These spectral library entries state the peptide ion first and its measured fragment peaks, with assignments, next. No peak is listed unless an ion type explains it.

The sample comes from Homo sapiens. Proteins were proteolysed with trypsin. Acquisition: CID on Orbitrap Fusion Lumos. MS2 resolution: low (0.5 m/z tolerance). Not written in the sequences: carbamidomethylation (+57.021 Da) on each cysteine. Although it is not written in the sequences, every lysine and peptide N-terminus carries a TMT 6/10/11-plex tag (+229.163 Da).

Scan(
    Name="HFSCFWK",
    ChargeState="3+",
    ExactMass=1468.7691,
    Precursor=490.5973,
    mz=[281.83, 301.33, 355.38, 367.28, 376.27, 377.22, 381.40, 454.98, 479.09, 484.90, 562.33, 601.30, 709.42, 761.35, 908.40],
    intensity=[11.3, 12.5, 17.0, 18.9, 100.0, 30.8, 57.6, 62.5, 19.1, 31.2, 82.7, 12.4, 19.6, 13.0, 11.0],
    label=["y2²⁺", "b3²⁺", "y3²⁺", "b1", "y1", "y1+i", "b4²⁺", "b5²⁺", "y5²⁺", "prec-H2O³⁺", "y2", "b3", "y3", "b4", "b5"]
)
Posterior probability: 0.99